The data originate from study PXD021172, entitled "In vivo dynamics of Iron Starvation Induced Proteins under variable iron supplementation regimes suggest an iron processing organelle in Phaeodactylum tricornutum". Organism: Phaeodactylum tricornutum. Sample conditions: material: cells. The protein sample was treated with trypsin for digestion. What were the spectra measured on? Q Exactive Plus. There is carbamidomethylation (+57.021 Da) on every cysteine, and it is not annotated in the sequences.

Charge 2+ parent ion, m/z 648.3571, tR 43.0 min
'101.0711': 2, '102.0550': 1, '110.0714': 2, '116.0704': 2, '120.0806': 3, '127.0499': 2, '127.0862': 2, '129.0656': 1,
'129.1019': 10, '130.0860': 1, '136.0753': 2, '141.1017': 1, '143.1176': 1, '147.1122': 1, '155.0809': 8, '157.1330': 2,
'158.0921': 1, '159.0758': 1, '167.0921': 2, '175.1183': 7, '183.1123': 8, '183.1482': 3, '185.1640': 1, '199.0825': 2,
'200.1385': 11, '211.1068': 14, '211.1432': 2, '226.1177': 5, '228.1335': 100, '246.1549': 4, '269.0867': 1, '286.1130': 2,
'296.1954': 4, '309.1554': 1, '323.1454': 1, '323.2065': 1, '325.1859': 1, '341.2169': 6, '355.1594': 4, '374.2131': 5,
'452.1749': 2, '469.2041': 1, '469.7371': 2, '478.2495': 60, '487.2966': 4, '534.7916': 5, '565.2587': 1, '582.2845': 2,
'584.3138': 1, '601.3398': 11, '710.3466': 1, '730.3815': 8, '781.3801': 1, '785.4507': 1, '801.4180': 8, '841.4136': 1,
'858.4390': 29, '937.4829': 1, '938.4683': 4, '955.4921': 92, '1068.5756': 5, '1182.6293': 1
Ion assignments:
175.1183,y1 +R
246.1549,y2 +A
374.2131,y3 +Q
487.2966,y4 +L
601.3398,y5 +N
730.3815,y6 +E
801.4180,y7 +A
858.4390,y8 +G
955.4921,y9 +P
478.2495,y9^2
1068.5756,y10 +L
534.7916,y10^2
228.1335,b2 +LN
341.2169,b3 +L
158.0921,y1-NH3
584.3138,y5-NH3
841.4136,y8-NH3
937.4829,y9-H2O
938.4683,y9-NH3
469.7371,y9-NH3^2
211.1068,b2-NH3
323.2065,b3-H2O
200.1385,a2
127.0862,int. PG-CO
129.0656,int. GA
155.0809,int. PG
183.1482,int. LP-CO
211.1432,int. LP
226.1177,int. PGA
325.1859,int. NLP
355.1594,int. PGAE
469.2041,int. PGAEN
582.2845,int. PGAENL
101.0711,imm(Q)
102.0550,imm(E)
Interpretation: LNLPGAENLQAR
Certainty: 0.99
Modifications: none
Formula: C55H94N18O18
Monoisotopic mass: 1294.6993 Da
Intensity explained: 87%
Cleavages seen: 10 of 11
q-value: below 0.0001
Protein: Clathrin heavy chain linker core motif domain-containing protein (PTTT1_LOCUS16091, A0A8J9S407)
Residues: 341-352
Order not fixed by the main ion series: L1-N2